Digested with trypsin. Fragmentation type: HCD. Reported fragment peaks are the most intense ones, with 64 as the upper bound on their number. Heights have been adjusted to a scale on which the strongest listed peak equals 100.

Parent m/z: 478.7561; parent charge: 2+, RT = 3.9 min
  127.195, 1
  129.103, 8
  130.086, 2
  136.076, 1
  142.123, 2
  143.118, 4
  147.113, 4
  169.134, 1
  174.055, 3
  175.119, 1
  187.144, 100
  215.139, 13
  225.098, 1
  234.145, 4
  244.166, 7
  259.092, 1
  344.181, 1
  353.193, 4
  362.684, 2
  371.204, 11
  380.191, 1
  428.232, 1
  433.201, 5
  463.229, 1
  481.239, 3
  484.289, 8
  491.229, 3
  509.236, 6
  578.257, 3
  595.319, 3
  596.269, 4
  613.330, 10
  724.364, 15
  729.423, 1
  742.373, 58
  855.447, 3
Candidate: TIEEIHSK
Match confidence: 99%
Also possible: none in contention
Mods: none
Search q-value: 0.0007
Measured neutral mass: 955.498 Da
Order taken from the database: none
What each peak is: y1-H2O+ = 129.103 | y1-NH3+ = 130.086 | y1+ = 147.113 | a2+ = 187.144 | b2+ = 215.139 | int. HS = 225.098 | y2+ = 234.145 | int. EE = 259.092 | b3+ = 344.181 | y3-H2O+ = 353.193 | y6-H2O++ = 362.684 | y3+ = 371.204 | int. EIH = 380.191 | y7++ = 428.232 | y4+ = 484.289 | int. EEIH = 509.236 | y5-H2O+ = 595.319 | y5+ = 613.330 | y6-H2O+ = 724.364 | y6+ = 742.373